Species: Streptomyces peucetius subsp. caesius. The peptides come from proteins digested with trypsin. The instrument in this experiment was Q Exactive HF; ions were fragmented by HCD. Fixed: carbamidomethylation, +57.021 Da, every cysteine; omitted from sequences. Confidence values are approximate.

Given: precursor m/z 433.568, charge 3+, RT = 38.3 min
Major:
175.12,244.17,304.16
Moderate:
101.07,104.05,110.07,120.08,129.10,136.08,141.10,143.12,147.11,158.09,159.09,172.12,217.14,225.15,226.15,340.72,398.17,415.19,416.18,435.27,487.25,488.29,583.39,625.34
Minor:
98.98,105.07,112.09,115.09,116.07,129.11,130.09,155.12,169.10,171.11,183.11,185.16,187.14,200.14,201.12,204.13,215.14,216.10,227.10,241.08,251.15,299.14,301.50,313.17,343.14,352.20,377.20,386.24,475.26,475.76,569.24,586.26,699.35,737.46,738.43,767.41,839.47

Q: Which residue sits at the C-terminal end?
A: R, that is, arginine.

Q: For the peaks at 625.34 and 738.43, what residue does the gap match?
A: The residue matching the gap of 113.09 is leucine or isoleucine (L/I), residue mass 113.08.

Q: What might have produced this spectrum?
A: MLSQTLHALER
How sure: confident, 99%

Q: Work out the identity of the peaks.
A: 101.07 (imm Q), 104.05 (imm M), 110.07 (imm H), 112.09 (imm R-NH3), 129.11 (imm R), 158.09 (y1-NH3), 175.12 (y1), 217.14 (a2), 304.16 (y2), 313.17 (y5^2), 352.20 (int(TLH)), 435.27 (int(LHAL)), 475.26 (y8-H2O^2), 475.76 (y8-NH3^2), 488.29 (y4), 625.34 (y5), 738.43 (y6), 839.47 (y7)

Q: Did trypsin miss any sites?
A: None were missed.

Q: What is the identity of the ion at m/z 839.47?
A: That's y7 at m/z 839.47, in other words the last 7 residues (TLHALER), charge 1+.

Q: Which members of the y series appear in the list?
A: y1, y2, y4, y5, y6 and y7.